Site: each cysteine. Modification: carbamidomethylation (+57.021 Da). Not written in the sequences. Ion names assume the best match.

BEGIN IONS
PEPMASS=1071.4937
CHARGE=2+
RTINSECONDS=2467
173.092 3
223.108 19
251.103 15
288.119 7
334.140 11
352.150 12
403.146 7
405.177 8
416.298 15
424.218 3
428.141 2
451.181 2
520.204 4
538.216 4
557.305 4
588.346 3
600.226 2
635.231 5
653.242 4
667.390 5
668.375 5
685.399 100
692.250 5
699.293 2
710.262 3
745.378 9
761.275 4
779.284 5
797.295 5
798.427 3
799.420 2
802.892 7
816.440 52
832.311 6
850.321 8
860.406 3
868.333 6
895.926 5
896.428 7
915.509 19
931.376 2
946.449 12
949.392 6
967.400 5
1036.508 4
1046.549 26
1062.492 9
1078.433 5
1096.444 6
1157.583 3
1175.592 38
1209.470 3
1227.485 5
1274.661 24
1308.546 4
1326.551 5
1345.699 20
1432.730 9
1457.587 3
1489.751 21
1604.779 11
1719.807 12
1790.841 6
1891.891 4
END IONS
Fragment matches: y(3) +RIK at 416.298, y(5) +GD at 588.346, y(6) +P at 685.399, y(7) +M at 816.440, y(8) +V at 915.509, y(9) +M at 1046.549, y(10) +E at 1175.592, y(11) +V at 1274.661, y(12) +A at 1345.699, y(13) +S at 1432.730, y(14) +G at 1489.751, y(14)^2 at 745.378, y(15) +D at 1604.779, y(15)^2 at 802.892, y(16) +D at 1719.807, y(16)^2 at 860.406, y(17) +A at 1790.841, y(17)^2 at 895.926, y(18) +T at 1891.891, y(18)^2 at 946.449, b(2) +SY at 251.103, b(3) +T at 352.150, b(5) +AD at 538.216, b(6) +D at 653.242, b(7) +G at 710.262, b(8) +S at 797.295, b(9) +A at 868.333, b(10) +V at 967.400, b(11) +E at 1096.444, b(12) +M at 1227.485, b(13) +V at 1326.551, b(14) +M at 1457.587, y(6)-H2O at 667.390, y(6)-NH3 at 668.375, y(7)-H2O at 798.427, y(7)-NH3 at 799.420, y(10)-H2O at 1157.583, b(3)-H2O at 334.140, b(4)-H2O at 405.177, b(5)-H2O at 520.204, b(6)-H2O at 635.231, b(7)-H2O at 692.250, b(8)-H2O at 779.284, b(9)-H2O at 850.321, b(10)-H2O at 949.392, b(11)-H2O at 1078.433, b(12)-H2O at 1209.470, b(13)-H2O at 1308.546, a(2) at 223.108, precursor-H2O^2 at 1062.492, internal-TA at 173.092, internal-TAD at 288.119, internal-TADD at 403.146, internal-YTAD at 451.181, y(17)^2+i at 896.428
Candidates, best first:
1) SYTADDGSAVEMVMPGDRIK (high)
Modified residues: none
Elemental formula: C89H144N24O33S2
Calculated mass: 2140.9769 Da
Mass error: -1.9 ppm
Cleavages seen: 15 of 19
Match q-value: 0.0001
Protein match: Elongation factor Tu (tuf, P74227)
Organism: Synechocystis sp.

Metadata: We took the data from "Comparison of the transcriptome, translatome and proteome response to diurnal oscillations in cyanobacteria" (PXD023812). The sample comes from Synechocystis sp. PCC 6803 substr. GT-I. Sample conditions: strain: PCC 6803 substrain GT-I; material: cells; medium: BG-11; setting: turbidostat photobioreactor, artificial day-night light regime, 7% CO2. Protein cleavage by trypsin. The fragmentation method was HCD, and the measurements were made on Q Exactive HF.